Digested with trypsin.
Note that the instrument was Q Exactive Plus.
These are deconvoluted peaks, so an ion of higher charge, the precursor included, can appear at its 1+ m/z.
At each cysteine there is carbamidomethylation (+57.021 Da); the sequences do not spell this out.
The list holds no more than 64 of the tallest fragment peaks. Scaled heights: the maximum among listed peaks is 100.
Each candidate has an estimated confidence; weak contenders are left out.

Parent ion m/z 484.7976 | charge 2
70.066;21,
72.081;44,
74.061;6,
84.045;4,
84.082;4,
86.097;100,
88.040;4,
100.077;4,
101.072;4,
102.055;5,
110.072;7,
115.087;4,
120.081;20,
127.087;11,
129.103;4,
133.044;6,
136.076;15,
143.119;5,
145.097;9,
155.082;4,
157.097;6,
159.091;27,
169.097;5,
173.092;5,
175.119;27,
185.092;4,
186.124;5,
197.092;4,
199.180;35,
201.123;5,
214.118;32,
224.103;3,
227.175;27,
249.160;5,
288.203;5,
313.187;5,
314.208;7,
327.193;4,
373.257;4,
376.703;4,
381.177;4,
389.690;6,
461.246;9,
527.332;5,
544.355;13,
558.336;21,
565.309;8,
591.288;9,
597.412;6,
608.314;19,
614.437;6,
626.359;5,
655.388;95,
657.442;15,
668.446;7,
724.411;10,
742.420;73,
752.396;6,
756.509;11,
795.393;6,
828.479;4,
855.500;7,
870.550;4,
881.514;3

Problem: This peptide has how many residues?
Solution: It has 10 residues.

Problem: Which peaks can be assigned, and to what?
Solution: {"y1 +R": 175.12, "y2 +L": 288.20, "y6": 558.34, "y7 +P": 655.39, "y8 +S": 742.42, "y9 +L": 855.50, "b2 +IL": 227.18, "b3 +S": 314.21, "y8-H2O": 724.41, "a2": 199.18, "int PG-CO": 127.09, "int GV-CO": 129.10, "int PG": 155.08, "int GV": 157.10, "int SP": 185.09, "int LS": 201.12, "int GGV": 214.12, "imm P": 70.07, "imm V": 72.08, "imm L/I": 86.10}

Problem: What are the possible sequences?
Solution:
#1 ILSPGGGVLR 0.99